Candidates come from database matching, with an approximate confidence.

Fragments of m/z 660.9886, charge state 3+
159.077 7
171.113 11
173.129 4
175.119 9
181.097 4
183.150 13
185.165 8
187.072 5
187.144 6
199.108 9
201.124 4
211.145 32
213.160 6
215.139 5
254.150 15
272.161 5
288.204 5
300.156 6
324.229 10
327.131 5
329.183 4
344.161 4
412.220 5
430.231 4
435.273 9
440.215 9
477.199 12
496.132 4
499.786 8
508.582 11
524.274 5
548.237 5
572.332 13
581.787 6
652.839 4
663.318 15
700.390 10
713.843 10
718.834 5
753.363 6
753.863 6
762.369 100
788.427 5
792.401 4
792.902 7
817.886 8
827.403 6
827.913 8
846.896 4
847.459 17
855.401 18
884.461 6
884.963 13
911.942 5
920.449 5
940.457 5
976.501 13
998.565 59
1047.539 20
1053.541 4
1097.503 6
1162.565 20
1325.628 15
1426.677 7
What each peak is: 175.119 -> y1 +R; 288.204 -> y2 +L; 435.273 -> y3 +F; 572.332 -> y4 +H; 700.390 -> y5 +Q; 847.459 -> y6 +F; 976.501 -> y7 +E; 1047.539 -> y8 +A; 524.274 -> y8++; 1162.565 -> y9 +D; 581.787 -> y9++; 1325.628 -> y10 +Y; 663.318 -> y10++; 1426.677 -> y11 +T; 713.843 -> y11++; 762.369 -> y12++ +P; 855.401 -> y14++ +GE; 911.942 -> y15++ +L; 159.077 -> b2 +GT; 272.161 -> b3 +L; 329.183 -> b4 +G; 753.363 -> y12-H2O++; 753.863 -> y12-NH3++; 817.886 -> y13-H2O++; 254.150 -> b3-H2O; 440.215 -> b5-H2O; 171.113 -> int(LG); 181.097 -> int(PT-H2O); 187.072 -> int(GE); 187.144 -> int(TL-CO); 199.108 -> int(PT); 215.139 -> int(TL); 300.156 -> int(LGE); 477.199 -> int(PTYD); 548.237 -> int(PTYDA)
Putative IDs:
  GTLGEPTYDAEFQHFLR	very strong, 99%
PTMs: none; Formula: C90H129N23O28; Monoisotopic mass: 1979.9377 Da; Error: +3.1 ppm; Share of listed intensity explained: 62%; Backbone bonds with an ion: 15 of 16; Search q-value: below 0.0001

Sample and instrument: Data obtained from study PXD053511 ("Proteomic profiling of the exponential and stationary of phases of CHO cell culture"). Source species: Cricetulus griseus. Recorded for this sample: strain: CHO-K1GS (non-antibody producing); material: cell pellet; medium: CD FortiCHO with 4 mM L-glutamine; treatment: cycloheximide before harvest; dose: 100 µg/ml for 5 min; time: 96 h (exponential phase). Cleavage enzyme: trypsin. Fragmentation: HCD; instrument: Orbitrap Eclipse.